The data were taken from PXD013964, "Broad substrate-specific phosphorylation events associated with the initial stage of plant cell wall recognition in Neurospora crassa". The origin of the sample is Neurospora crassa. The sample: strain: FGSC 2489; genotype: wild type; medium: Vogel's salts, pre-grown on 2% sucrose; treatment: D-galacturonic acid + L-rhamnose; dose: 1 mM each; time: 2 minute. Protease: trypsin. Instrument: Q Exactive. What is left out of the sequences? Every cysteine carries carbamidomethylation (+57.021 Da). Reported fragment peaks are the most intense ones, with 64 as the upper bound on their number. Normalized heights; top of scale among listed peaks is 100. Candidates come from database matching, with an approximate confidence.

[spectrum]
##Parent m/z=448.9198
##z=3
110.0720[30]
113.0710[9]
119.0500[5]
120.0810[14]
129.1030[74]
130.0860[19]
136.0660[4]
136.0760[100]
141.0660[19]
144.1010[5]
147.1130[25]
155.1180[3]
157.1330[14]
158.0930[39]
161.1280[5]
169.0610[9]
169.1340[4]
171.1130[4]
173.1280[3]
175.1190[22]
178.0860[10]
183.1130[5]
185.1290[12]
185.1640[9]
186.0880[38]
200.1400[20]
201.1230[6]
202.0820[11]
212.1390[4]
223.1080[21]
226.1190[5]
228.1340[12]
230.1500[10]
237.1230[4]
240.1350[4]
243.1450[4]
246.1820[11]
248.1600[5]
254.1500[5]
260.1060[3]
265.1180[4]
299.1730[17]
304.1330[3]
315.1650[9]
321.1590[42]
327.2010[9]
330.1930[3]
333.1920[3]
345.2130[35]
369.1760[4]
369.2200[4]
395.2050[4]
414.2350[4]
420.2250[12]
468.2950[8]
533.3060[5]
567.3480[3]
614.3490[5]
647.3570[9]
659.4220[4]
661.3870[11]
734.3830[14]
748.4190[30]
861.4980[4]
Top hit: NALANISSTKPTK 0.99
Mods: none; Formula: C57H101N17O20; Matched intensity: 40%; Cleavages seen: 8 of 12; Protein: Ribosomal RNA-processing protein 12 (NCU01675, Q1K5H7); Protein positions: 1082-1094; Protein's organism: Neurospora crassa; Observed mass: 1343.738 Da; Residues whose order the peaks leave open: N1-A2, A4-N5, S8-K10
Fragment ions:
y1: 147.11
y2: 248.16
y3: 345.21
y6: 661.39
y7: 748.42
y8: 861.50
b2: 186.09
b3: 299.17
y1-H2O: 129.10
y1-NH3: 130.09
y2-H2O: 230.15
y3-H2O: 327.20
b2-NH3: 169.06
a2: 158.09
internal NIS: 315.17
internal STKP: 414.24